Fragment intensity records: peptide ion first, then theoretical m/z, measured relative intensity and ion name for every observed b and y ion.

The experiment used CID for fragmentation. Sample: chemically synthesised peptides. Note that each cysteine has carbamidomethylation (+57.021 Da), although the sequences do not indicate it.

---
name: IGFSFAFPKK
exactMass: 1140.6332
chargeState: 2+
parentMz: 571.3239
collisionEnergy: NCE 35
mzs: [171.113, 275.208, 318.181, 369.221, 372.261, 405.213, 412.737, 486.271, 514.782, 519.329, 552.282, 590.366, 623.319, 737.434, 770.387, 824.466, 867.440, 971.535, 995.535, 1028.556]
intensities: [30, 60, 90, 40, 719, 70, 70, 979, 999, 559, 60, 569, 110, 639, 190, 889, 20, 290, 120, 360]
assignment: ["b2", "y2", "b3", "y6 2+", "y3", "b4", "y7 2+", "y8 2+", "y9 2+", "y4", "b5", "y5", "b6", "y6", "b7", "y7", "b8", "y8", "b9", "y9"]

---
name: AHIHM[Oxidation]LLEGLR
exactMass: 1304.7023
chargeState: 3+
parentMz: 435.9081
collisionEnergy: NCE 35
mzs: [175.119, 209.103, 230.127, 288.203, 294.179, 303.644, 322.187, 345.224, 350.721, 360.187, 416.729, 424.239, 459.246, 474.267, 481.250, 492.768, 509.761, 549.310, 587.351, 606.282, 617.840, 700.435, 719.366, 832.450, 847.471]
intensities: [57, 227, 45, 23, 45, 307, 68, 352, 11, 601, 443, 227, 182, 999, 272, 148, 34, 715, 556, 79, 34, 159, 136, 23, 57]
assignment: ["y1", "b2", "b4 2+", "y2", "y5 2+", "b5 2+", "b3", "y3", "y6 2+", "b6 2+", "b7 2+", "y7 2+", "b4", "y4", "b8 2+", "y8 2+", "b9 2+", "y9 2+", "y5", "b5", "y10 2+", "y6", "b6", "b7", "y7"]

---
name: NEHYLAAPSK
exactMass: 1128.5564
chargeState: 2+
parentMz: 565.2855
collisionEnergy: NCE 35
mzs: [234.145, 244.093, 331.198, 364.672, 381.152, 402.235, 443.743, 473.272, 508.264, 544.215, 586.356, 657.299, 728.336, 749.419, 799.373, 886.478, 983.458]
intensities: [30, 40, 230, 30, 90, 140, 999, 130, 100, 110, 200, 80, 140, 330, 280, 200, 30]
assignment: ["y2", "b2", "y3", "b6 2+", "b3", "y4", "y8 2+", "y5", "y9 2+", "b4", "y6", "b5", "b6", "y7", "b7", "y8", "b9"]

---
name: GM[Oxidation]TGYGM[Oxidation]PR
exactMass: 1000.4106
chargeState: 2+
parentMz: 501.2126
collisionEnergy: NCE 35
mzs: [175.119, 205.064, 272.172, 306.112, 320.150, 363.133, 399.184, 419.207, 472.702, 476.229, 526.197, 583.218, 639.292, 696.313, 730.253, 797.361, 827.306]
intensities: [80, 400, 729, 330, 30, 110, 140, 120, 100, 999, 230, 40, 370, 659, 310, 899, 30]
assignment: ["y1", "b2", "y2", "b3", "y5 2+", "b4", "y7 2+", "y3", "y8 2+", "y4", "b5", "b6", "y5", "y6", "b7", "y7", "b8"]

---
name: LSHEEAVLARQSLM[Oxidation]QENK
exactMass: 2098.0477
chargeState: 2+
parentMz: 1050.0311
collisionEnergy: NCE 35
mzs: [467.225, 596.267, 665.292, 667.305, 766.373, 855.436, 865.408, 879.457, 881.444, 919.957, 950.494, 976.978, 993.467, 1106.595, 1149.568, 1220.605, 1234.654, 1321.686, 1333.689, 1432.758, 1434.770, 1503.795, 1581.805, 1709.864, 1838.906]
intensities: [143, 285, 143, 285, 714, 285, 143, 714, 143, 571, 999, 571, 285, 571, 285, 285, 285, 285, 428, 143, 714, 285, 428, 285, 285]
assignment: ["b4", "b5", "y5", "b6", "b7", "b15 2+", "y7", "b8", "y15 2+", "b16 2+", "b9", "b17 2+", "y8", "b10", "y9", "y10", "b11", "b12", "y11", "y12", "b13", "y13", "b14", "b15", "b16"]

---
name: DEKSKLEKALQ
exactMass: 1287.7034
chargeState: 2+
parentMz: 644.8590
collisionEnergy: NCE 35
mzs: [245.077, 260.160, 373.172, 458.777, 459.293, 460.204, 479.764, 515.282, 522.824, 571.824, 587.346, 588.299, 701.383, 829.514, 830.425, 916.546, 958.520, 1029.557, 1044.641, 1142.642]
intensities: [30, 20, 20, 20, 60, 40, 10, 20, 180, 270, 999, 90, 110, 50, 60, 120, 50, 40, 50, 120]
assignment: ["b2", "y2", "b3", "y8 2+", "y4", "b4", "b8 2+", "b9 2+", "y9 2+", "b10 2+", "y10 2+", "b5", "b6", "y7", "b7", "y8", "b8", "b9", "y9", "b10"]